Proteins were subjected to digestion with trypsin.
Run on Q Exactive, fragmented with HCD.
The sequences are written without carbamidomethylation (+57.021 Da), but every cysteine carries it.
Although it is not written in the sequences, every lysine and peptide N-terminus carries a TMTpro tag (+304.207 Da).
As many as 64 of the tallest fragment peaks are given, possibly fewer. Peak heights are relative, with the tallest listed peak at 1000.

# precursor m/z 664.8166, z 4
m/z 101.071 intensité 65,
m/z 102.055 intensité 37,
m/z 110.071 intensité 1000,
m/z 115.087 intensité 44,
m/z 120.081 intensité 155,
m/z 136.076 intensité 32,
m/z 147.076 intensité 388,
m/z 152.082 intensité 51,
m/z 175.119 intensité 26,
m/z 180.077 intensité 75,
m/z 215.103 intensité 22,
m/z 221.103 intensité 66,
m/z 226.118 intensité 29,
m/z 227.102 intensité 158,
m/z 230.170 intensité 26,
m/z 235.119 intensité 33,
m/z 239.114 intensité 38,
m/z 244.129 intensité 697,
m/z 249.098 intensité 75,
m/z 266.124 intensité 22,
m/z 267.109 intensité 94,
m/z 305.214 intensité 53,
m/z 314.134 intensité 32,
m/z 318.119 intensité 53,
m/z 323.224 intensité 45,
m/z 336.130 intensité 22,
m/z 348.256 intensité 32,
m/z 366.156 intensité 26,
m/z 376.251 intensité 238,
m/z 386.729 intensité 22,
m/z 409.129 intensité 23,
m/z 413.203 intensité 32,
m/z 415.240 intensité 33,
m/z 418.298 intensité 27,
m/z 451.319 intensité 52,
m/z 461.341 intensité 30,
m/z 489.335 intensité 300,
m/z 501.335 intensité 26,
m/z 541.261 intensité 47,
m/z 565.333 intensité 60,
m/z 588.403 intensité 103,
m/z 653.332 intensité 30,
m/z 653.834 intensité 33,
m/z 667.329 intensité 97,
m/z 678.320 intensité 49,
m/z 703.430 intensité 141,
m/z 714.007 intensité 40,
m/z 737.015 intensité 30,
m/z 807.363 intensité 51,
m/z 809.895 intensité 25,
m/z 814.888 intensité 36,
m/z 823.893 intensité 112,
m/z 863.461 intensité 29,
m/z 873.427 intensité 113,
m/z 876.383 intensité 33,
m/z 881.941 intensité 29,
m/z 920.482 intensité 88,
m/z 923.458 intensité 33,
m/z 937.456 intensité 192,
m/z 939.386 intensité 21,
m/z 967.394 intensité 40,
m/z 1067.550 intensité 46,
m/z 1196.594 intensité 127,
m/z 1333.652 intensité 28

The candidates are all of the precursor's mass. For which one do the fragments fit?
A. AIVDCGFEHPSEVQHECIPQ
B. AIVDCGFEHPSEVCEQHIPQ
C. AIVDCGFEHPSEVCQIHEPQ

Option A, AIVDCGFEHPSEVQHECIPQ. Matched b and y ions by option: 16 for A, 14 for B and 14 for C.

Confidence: near certain, 99%
Ions assigned:
  101.071 immonium Q
  102.055 immonium E
  110.071 immonium H
  120.081 immonium F
  147.076 y(1)
  215.103 int VD
  226.118 y(2)-H2O
  227.102 y(2)-NH3
  235.119 int HP
  239.114 int EH-CO
  244.129 y(2)
  249.098 int EH-H2O
  266.124 int QH
  267.109 int EH
  305.214 whole tag
  314.134 int PSE
  348.256 a(1)
  376.251 b(1)
  413.203 int PSEV
  461.341 a(2)
  489.335 b(2)
  541.261 int PSEVQ
  588.403 b(3)
  667.329 b(9) 2+
  678.320 int PSEVQH
  703.430 b(4)
  714.007 b(16) 3+
  814.888 b(12)-H2O 2+
  823.893 b(12) 2+
  863.461 b(5)
  873.427 b(13) 2+
  920.482 b(6)
  937.456 b(14) 2+
  1067.550 b(7)
  1196.594 b(8)
  1333.652 b(9)